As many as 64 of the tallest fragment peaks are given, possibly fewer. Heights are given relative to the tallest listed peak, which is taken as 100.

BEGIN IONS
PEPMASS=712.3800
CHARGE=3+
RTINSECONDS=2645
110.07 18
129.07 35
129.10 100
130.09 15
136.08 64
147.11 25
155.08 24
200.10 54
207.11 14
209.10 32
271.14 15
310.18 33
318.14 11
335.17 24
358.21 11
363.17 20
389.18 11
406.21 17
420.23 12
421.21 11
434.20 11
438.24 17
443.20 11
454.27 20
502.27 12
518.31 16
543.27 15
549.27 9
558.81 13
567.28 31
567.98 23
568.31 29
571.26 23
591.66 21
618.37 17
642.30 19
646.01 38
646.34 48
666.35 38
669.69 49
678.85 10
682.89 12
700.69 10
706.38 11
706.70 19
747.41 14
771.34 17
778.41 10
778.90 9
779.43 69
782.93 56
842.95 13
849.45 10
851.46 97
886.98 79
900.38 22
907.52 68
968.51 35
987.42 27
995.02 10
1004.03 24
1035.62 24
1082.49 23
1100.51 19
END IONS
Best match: GAAYAHAEESIKKLVEQYK - 99%
Modified residues: none | Matched intensity: 84% | Cleavages seen: 17 of 18 | Protein: 2-hydroxyacyl-CoA lyase 1 (HACL1, Q9UJ83) | Measured neutral mass: 2134.118 Da
Annotated peaks: 110.07 -> immonium H, 129.07 -> b2+, 129.10 -> y1-H2O+, 130.09 -> y1-NH3+, 136.08 -> immonium Y, 147.11 -> y1+, 200.10 -> b3+, 209.10 -> int. AH, 310.18 -> y2+, 335.17 -> a4+, 363.17 -> b4+, 406.21 -> a5+, 420.23 -> y3-H2O+, 421.21 -> y3-NH3+, 434.20 -> b5+, 438.24 -> y3+, 443.20 -> int. AYAH, 454.27 -> y7++, 518.31 -> y8++, 543.27 -> a6+, 549.27 -> y4-H2O+, 567.28 -> y4+, 571.26 -> b6+, 618.37 -> y10++, 642.30 -> b7+, 646.01 -> y16+++, 666.35 -> y5+, 669.69 -> y17+++, 678.85 -> b13++, 682.89 -> y11++, 706.38 -> precursor-H2O+++, 706.70 -> precursor-NH3+++, 747.41 -> y12++, 771.34 -> b8+, 779.43 -> y6+, 782.93 -> y13++, 842.95 -> y14-NH3++, 849.45 -> b16++, 851.46 -> y14++, 886.98 -> y15++, 900.38 -> b9+, 907.52 -> y7+, 968.51 -> y16++, 987.42 -> b10+, 1004.03 -> y17++, 1035.62 -> y8+, 1082.49 -> b11-H2O+, 1100.51 -> b11+

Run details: Species of origin: Homo sapiens. Proteolysis: trypsin. Precursors were fragmented using HCD.